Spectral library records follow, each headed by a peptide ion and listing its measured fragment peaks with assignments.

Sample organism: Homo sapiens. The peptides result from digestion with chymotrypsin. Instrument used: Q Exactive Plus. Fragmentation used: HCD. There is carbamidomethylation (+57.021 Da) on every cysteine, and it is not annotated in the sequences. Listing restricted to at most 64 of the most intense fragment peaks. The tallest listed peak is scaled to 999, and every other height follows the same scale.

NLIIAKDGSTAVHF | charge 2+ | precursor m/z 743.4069
1. (101.071, 62)
2. (110.071, 891) immonium H
3. (120.081, 166) immonium F
4. (129.102, 422)
5. (133.061, 109)
6. (135.081, 51)
7. (136.075, 133)
8. (145.098, 56) TA-CO internal
9. (156.078, 68)
10. (166.087, 53) y1
11. (173.093, 76) TA internal
12. (178.053, 138)
13. (182.080, 80)
14. (183.114, 70)
15. (186.125, 76)
16. (199.181, 68) LI-CO internal
17. (200.139, 766) a2
18. (210.025, 273)
19. (214.119, 51)
20. (227.176, 68) LI internal
21. (228.134, 999) b2
22. (232.131, 59)
23. (237.136, 69) VH internal
24. (242.149, 93)
25. (243.110, 58)
26. (285.133, 128) y2-H2O
27. (299.061, 111)
28. (301.058, 79)
29. (303.144, 839) y2
30. (313.223, 149) a3
31. (341.218, 965) b3
32. (402.217, 71) y3
33. (412.255, 84)
34. (454.301, 171) b4
35. (516.761, 58) y10(2+)
36. (525.341, 60) b5
37. (531.245, 55)
38. (560.273, 66)
39. (573.301, 161) y11(2+)
40. (629.843, 213) y12(2+)
41. (659.337, 181)
42. (660.859, 85) b13(2+)
43. (668.304, 53)
44. (672.351, 62)
45. (718.349, 209) y7
46. (726.375, 53)
47. (730.371, 170)
48. (734.403, 65) prec-H2O(2+)
49. (734.895, 104) prec-NH3(2+)
50. (768.454, 60) b7
51. (796.393, 53)
52. (833.377, 265) y8
53. (843.454, 123)
54. (867.429, 80)
55. (881.409, 53)
56. (885.426, 56)
57. (956.536, 64)
58. (961.472, 266) y9
59. (980.514, 112)
60. (1032.509, 463) y10
61. (1084.603, 59) b11
62. (1145.592, 490) y11
63. (1183.672, 146) b12
64. (1258.674, 113) y12
Match probability: 99%

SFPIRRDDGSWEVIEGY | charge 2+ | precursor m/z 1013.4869
1. (110.072, 72)
2. (112.602, 137)
3. (112.611, 668)
4. (112.658, 119)
5. (112.666, 608)
6. (120.081, 115) immonium F
7. (129.102, 241)
8. (136.075, 152) immonium Y
9. (159.092, 68) immonium W
10. (166.086, 70)
11. (173.128, 62)
12. (182.081, 174) y1
13. (201.124, 65)
14. (207.113, 113) a2
15. (210.025, 152)
16. (243.135, 95) IE internal
17. (279.134, 69)
18. (350.136, 65) y3-H2O
19. (460.183, 67) GSWE internal
20. (481.231, 78) y4
21. (494.251, 230) b8(2+)
22. (559.251, 150)
23. (601.342, 59) b5
24. (647.814, 64)
25. (650.813, 67) b11-NH3(2+)
26. (659.323, 76) b11(2+)
27. (672.339, 87)
28. (706.326, 71)
29. (709.846, 62)
30. (715.327, 145) b12-NH3(2+)
31. (723.840, 555) b12(2+)
32. (756.356, 69)
33. (757.445, 87) b6
34. (759.380, 76)
35. (764.864, 91) b13-NH3(2+)
36. (773.372, 257) b13(2+)
37. (801.380, 88)
38. (815.920, 101)
39. (829.914, 220) b14(2+)
40. (858.393, 72)
41. (872.473, 189) b7
42. (873.462, 67)
43. (880.448, 144)
44. (884.387, 84)
45. (885.922, 65) b15-NH3(2+)
46. (889.507, 58)
47. (890.472, 69)
48. (894.437, 999) b15(2+)
49. (896.430, 121) y15(2+)
50. (922.948, 188) b16(2+)
51. (925.469, 99)
52. (931.955, 521)
53. (969.480, 96) b8-H2O
54. (970.476, 129) b8-NH3
55. (987.497, 606) b8
56. (998.478, 133)
57. (1004.479, 333) prec-H2O(2+)
58. (1006.540, 58)
59. (1039.465, 80) y9
60. (1085.500, 76)
61. (1114.523, 66) b10-NH3
62. (1429.658, 133) b12-NH3
63. (1528.719, 138) b13-NH3
64. (1529.694, 69)
Match probability: 99%

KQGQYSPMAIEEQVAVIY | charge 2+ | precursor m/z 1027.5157
1. (101.071, 209) immonium Q
2. (129.102, 690)
3. (136.076, 194) immonium Y
4. (171.112, 300) VA internal
5. (182.081, 137) y1
6. (185.165, 291) VI-CO internal
7. (200.139, 131) QV-CO internal
8. (213.159, 331) VI internal
9. (228.134, 127) QV internal
10. (229.099, 176) PM internal
11. (240.097, 212) EQ-H2O internal
12. (241.081, 238) EE-H2O internal
13. (243.133, 145) IE internal
14. (258.108, 328) EQ internal
15. (259.091, 177) EE internal
16. (270.181, 145) VAV internal
17. (284.196, 159) AVI internal
18. (295.165, 624) y2
19. (299.171, 180) QVA internal
20. (300.136, 381) PMA internal
21. (339.165, 123)
22. (369.139, 395) EEQ-H2O internal
23. (387.150, 521) EEQ internal
24. (413.220, 186) PMAI internal
25. (442.240, 181) b4
26. (486.216, 150) EEQV internal
27. (496.238, 184) b9(2+)
28. (500.245, 258)
29. (542.262, 213) PMAIE internal
30. (552.778, 196) b10(2+)
31. (557.255, 237)
32. (605.304, 466) b5
33. (617.300, 397) b11(2+)
34. (656.323, 161)
35. (670.339, 195)
36. (671.305, 177) PMAIEE internal
37. (674.323, 160) b6-H2O
38. (675.314, 147) b6-NH3
39. (681.820, 465) b12(2+)
40. (690.333, 314)
41. (692.334, 838) b6
42. (736.845, 139) b13-H2O(2+)
43. (737.344, 208) b13-H2O(2+)+i
44. (745.849, 776) b13(2+)
45. (774.359, 137)
46. (775.385, 122)
47. (781.377, 162)
48. (786.374, 164) b14-H2O(2+)
49. (786.877, 176) b14-NH3(2+)
50. (795.384, 619) b14(2+)
51. (799.362, 298)
52. (822.393, 321) b15-NH3(2+)
53. (830.902, 339) b15(2+)
54. (898.430, 265)
55. (920.427, 288) b8
56. (969.469, 233)
57. (976.457, 132)
58. (985.463, 125)
59. (991.463, 697) b9
60. (1068.538, 133)
61. (1104.549, 999) b10
62. (1233.593, 405) b11
63. (1362.629, 309) b12
64. (1490.690, 156) b13
Match probability: 99%

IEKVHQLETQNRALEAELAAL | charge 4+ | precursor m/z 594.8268
1. (101.071, 53) immonium Q
2. (102.055, 190) immonium E
3. (110.071, 64) immonium H
4. (110.614, 63)
5. (110.670, 63)
6. (120.081, 342)
7. (122.081, 48)
8. (129.102, 334)
9. (132.102, 599) y1
10. (133.061, 49)
11. (136.076, 81)
12. (143.081, 52) AA internal
13. (157.133, 80)
14. (158.092, 64)
15. (165.054, 49)
16. (166.086, 166)
17. (173.128, 47)
18. (182.081, 85)
19. (185.128, 40) y2-H2O
20. (186.087, 60)
21. (191.117, 93)
22. (197.129, 76)
23. (199.180, 39)
24. (201.087, 61) EA internal
25. (201.123, 55)
26. (203.139, 283) y2
27. (210.025, 152)
28. (215.138, 76) a2
29. (219.113, 55)
30. (226.155, 49)
31. (229.154, 61)
32. (243.133, 92) b2
33. (263.139, 57)
34. (267.133, 43)
35. (326.171, 42)
36. (343.198, 69)
37. (360.190, 45)
38. (397.208, 40)
39. (597.324, 185) b15(3+)
40. (607.356, 58) b5
41. (615.328, 51)
42. (621.003, 214) b16(3+)
43. (654.681, 41)
44. (664.015, 249) b17(3+)
45. (674.359, 41)
46. (730.364, 41)
47. (742.408, 44)
48. (762.441, 55)
49. (774.409, 47) b13(2+)
50. (778.398, 44)
51. (798.956, 55)
52. (810.421, 40)
53. (830.955, 93) b14(2+)
54. (874.450, 53)
55. (890.508, 54)
56. (895.479, 168) b15(2+)
57. (930.998, 334) b16(2+)
58. (981.526, 86)
59. (982.015, 58)
60. (986.496, 46)
61. (987.017, 74) b17-NH3(2+)
62. (995.519, 999) b17(2+)
63. (1052.069, 125) b18(2+)
64. (1087.570, 42) b19(2+)
Match probability: 99%

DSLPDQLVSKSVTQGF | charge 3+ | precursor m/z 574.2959
1. (101.071, 130) immonium Q
2. (119.081, 59)
3. (120.081, 950) immonium F
4. (129.102, 129)
5. (130.050, 47)
6. (166.086, 999) y1
7. (175.071, 179) a2
8. (177.102, 262)
9. (185.056, 91) b2-H2O
10. (185.092, 61) PD-CO internal
11. (186.087, 38) QG internal
12. (187.144, 38)
13. (195.076, 48)
14. (203.066, 264) b2
15. (212.102, 38) TQ-H2O internal
16. (213.087, 232) PD internal
17. (216.133, 65) SK internal
18. (223.107, 510) y2
19. (230.113, 299) TQ internal
20. (244.092, 58) DQ internal
21. (270.144, 112)
22. (279.169, 41)
23. (287.135, 41) TQG internal
24. (298.139, 378) b3-H2O
25. (313.148, 45)
26. (316.150, 55) b3
27. (333.155, 99) y3-H2O
28. (334.135, 38) y3-NH3
29. (341.145, 598) PDQ internal
30. (351.167, 68) y3
31. (384.223, 43)
32. (425.742, 71)
33. (426.237, 113)
34. (434.747, 49)
35. (435.186, 81) y4-NH3
36. (452.212, 54) y4
37. (454.228, 322) LPDQ internal
38. (485.271, 38)
39. (525.302, 75)
40. (539.329, 53)
41. (553.296, 178) PDQLV internal
42. (613.328, 44)
43. (631.341, 76)
44. (638.276, 48) b6-H2O
45. (638.394, 96)
46. (640.330, 71) PDQLVS internal
47. (656.286, 63) b6
48. (688.360, 61)
49. (730.406, 42)
50. (751.363, 40) b7-H2O
51. (767.436, 127)
52. (769.369, 61) b7
53. (836.411, 88) y8-NH3
54. (837.435, 59)
55. (850.477, 174)
56. (853.438, 247) y8
57. (868.486, 224)
58. (935.484, 42) y9-NH3
59. (936.507, 67)
60. (952.506, 142) y9
61. (953.530, 66)
62. (981.572, 67)
63. (1037.555, 37)
64. (1065.594, 42) y10
Match probability: 99%